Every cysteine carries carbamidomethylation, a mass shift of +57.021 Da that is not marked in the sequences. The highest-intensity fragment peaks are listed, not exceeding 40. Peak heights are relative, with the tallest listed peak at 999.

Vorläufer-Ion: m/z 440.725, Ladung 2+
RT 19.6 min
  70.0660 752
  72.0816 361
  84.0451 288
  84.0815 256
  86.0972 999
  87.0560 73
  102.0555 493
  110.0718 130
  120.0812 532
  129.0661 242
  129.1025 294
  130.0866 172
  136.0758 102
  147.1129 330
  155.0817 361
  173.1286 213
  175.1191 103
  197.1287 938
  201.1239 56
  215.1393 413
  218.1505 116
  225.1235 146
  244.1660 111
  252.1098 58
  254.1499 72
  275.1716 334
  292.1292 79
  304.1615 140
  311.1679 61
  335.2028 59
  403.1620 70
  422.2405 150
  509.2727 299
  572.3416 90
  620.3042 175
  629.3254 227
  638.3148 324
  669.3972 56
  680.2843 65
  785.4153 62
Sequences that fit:
* EIESFGAK (prob. 99%)
PTMs: none | Elemental formula: C39H61N9O14 | Theoretical neutral mass: 879.4338 Da | Share of listed intensity explained: 58% | Bonds covered: 6 of 7 | Order not fixed by the main ion series: E1-I2
Fragment annotation:
  70.0660 752 "?"
  72.0816 361 "?"
  84.0451 288 "E-H2O immonium"
  84.0815 256 "K-NH3 immonium"
  86.0972 999 "L/I immonium"
  87.0560 73 "?"
  102.0555 493 "a(1)"
  110.0718 130 "?"
  120.0812 532 "F immonium"
  129.0661 242 "internal GA"
  129.1025 294 "y(1)-H2O"
  130.0866 172 "y(1)-NH3"
  136.0758 102 "?"
  147.1129 330 "y(1)"
  155.0817 361 "?"
  173.1286 213 "?"
  175.1191 103 "?"
  197.1287 938 "?"
  201.1239 56 "y(2)-NH3"
  215.1393 413 "a(2)"
  218.1505 116 "y(2)"
  225.1235 146 "b(2)-H2O"
  244.1660 111 "?"
  252.1098 58 "?"
  254.1499 72 "?"
  275.1716 334 "y(3)"
  292.1292 79 "internal SFG"
  304.1615 140 "?"
  311.1679 61 "?"
  335.2028 59 "?"
  403.1620 70 "?"
  422.2405 150 "y(4)"
  509.2727 299 "y(5)"
  572.3416 90 "?"
  620.3042 175 "y(6)-H2O"
  629.3254 227 "?"
  638.3148 324 "y(6)"
  669.3972 56 "?"
  680.2843 65 "?"
  785.4153 62 "?"

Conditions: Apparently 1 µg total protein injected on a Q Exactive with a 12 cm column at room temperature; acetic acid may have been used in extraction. Proteins were subjected to digestion with trypsin. Fragmentation: HCD.